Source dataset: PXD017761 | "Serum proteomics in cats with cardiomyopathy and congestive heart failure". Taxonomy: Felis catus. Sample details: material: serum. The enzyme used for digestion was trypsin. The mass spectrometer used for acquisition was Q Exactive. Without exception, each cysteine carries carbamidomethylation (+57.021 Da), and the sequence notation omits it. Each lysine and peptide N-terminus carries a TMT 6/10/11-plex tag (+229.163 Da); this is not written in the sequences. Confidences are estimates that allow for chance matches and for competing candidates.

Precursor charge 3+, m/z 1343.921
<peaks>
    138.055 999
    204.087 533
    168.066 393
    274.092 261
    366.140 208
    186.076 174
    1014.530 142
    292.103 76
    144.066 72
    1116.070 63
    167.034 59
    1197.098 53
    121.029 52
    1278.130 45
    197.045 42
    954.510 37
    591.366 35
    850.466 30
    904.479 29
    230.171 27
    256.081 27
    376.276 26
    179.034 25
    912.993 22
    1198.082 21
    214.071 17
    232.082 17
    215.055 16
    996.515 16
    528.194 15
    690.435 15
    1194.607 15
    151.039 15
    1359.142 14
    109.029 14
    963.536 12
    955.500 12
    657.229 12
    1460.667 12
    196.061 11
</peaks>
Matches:
  N(HexNAc4Hex5NeuAc2)SSLCALCVGSAK | highly likely, 90%
Elemental formula: C154[13C]8H271N25[15N]2O85S2
Share of listed intensity explained: 88%
Source protein: Serotransferrin (TF, A0ABI7XZV6)
Assigned peaks: y1 (376.276), y4 (591.366), y5 (690.435), y6 (850.466), y9 (1194.607), oxonium HexNAc fragment (138.055), oxonium HexNAc fragment (144.066), oxonium HexNAc-2H2O (168.066), oxonium HexNAc-H2O (186.076), oxonium HexNAc (204.087), oxonium NeuAc-H2O (274.092), oxonium NeuAc (292.103), oxonium HexHexNAc (366.140), oxonium Hex2HexNAc (528.194), oxonium HexHexNAcNeuAc (657.229), Y0++ (912.993), Y1++ (1014.530), Y2++ (1116.070), Y3++ (1197.098), Y4++ (1278.130), Y5++ (1359.142), cleaved tag (230.171)